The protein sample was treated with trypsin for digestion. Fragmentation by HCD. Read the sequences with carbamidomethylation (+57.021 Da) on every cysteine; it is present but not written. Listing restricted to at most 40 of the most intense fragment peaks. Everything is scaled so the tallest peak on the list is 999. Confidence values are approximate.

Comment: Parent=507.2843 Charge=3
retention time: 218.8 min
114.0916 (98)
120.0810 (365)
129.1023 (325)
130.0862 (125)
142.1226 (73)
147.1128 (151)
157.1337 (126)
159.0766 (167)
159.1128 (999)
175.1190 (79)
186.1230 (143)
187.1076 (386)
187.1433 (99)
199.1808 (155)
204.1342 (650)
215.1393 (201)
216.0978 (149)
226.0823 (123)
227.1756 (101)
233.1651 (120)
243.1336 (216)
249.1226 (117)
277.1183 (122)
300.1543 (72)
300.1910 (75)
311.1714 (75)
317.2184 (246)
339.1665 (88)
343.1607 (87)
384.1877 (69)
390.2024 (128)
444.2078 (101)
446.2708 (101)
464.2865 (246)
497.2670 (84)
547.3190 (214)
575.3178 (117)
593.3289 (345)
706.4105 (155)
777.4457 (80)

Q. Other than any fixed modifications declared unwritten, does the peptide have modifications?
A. No, none.

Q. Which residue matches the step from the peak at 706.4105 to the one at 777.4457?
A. The observed gap, 71.0352, agrees with the residue mass of alanine (A), 71.0371.

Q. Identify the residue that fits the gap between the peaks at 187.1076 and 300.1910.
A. They sit 113.0834 apart, and that matches leucine or isoleucine (L/I) (residue mass 113.0841).

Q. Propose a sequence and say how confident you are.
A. SVLTGGLDALEFIGK
Match probability: 0.99

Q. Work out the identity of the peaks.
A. 120.0810 [imm F], 129.1023 [y1-18], 130.0862 [y1-17], 147.1128 [y1], 159.0766 [internal TG], 159.1128 [y3(2+)], 186.1230 [y2-18], 187.1076 [b2], 187.1433 [internal LT-28], 204.1342 [y2], 215.1393 [internal LT], 216.0978 [internal TGG], 243.1336 [internal LE], 249.1226 [internal EF-28], 277.1183 [internal EF], 300.1543 [internal LDA], 300.1910 [b3], 317.2184 [y3], 343.1607 [internal GGLD], 390.2024 [internal LEF], 464.2865 [y4], 497.2670 [b6-18], 575.3178 [y5-18], 593.3289 [y5], 706.4105 [y6], 777.4457 [y7]

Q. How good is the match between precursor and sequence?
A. The theoretical m/z is 507.2837, which gives an error of +1.1 ppm.